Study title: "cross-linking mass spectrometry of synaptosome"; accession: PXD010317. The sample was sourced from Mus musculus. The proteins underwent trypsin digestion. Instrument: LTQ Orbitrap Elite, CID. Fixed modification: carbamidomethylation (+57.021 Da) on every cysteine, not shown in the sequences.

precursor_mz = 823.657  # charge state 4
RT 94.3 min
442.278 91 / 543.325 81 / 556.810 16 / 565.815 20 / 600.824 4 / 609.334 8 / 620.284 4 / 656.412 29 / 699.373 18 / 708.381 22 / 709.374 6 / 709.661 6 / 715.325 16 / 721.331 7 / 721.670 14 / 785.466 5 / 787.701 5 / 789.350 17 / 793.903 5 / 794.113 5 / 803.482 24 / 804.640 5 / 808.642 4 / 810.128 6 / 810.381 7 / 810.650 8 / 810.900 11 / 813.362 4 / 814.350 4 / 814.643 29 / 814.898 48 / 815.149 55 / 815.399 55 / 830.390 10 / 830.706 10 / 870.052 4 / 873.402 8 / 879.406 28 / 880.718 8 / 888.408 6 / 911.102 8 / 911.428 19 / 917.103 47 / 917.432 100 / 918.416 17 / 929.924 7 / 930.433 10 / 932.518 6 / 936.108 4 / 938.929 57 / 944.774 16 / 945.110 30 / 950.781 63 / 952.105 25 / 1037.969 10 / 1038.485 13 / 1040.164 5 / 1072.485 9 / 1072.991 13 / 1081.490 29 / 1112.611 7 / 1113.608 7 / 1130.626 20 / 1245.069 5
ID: FSRPDESSQNRDSAPTTPTSPTEFLTPGLR
ID confidence: 0.90
Close rivals: none close
Modified residues: none
Calculated monoisotopic mass: 3290.5804 Da
Matched intensity: 64%
Backbone bonds with an ion: 10 of 29
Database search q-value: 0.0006
Organism: Mus musculus
Measured neutral mass: 3290.599 Da
Residues whose order the peaks leave open: F1-A14, P15-T16, P18-T19, P21-T22, P27-R30
Assignments: y4 442.28 | y5 +T 543.33 | y6 +L 656.41 | y7 +F 803.48 | y8 +E 932.52 | y10 +PT 1130.63 | y10++ 565.82 | y11++ +S 609.33 | y13++ +PT 708.38 | b14++ 789.35 | b16++ +PT 888.41 | b17++ +T 938.93 | b19++ +PT 1037.97 | b20++ +S 1081.49 | b20+++ 721.33 | b23++ +PTE 1245.07 | b23+++ 830.39 | b24+++ +F 879.41 | b25+++ +L 917.10 | b26+++ +T 950.78 | y7-H2O 785.47 | y10-H2O 1112.61 | y10-NH3 1113.61 | y10-H2O++ 556.81 | y11-NH3++ 600.82 | y13-H2O++ 699.37 | b17-H2O++ 929.92 | b20-H2O++ 1072.49 | b20-NH3++ 1072.99 | b20+++ isotope 721.67 | b25+++ isotope 917.43 | b17-H2O++ isotope 930.43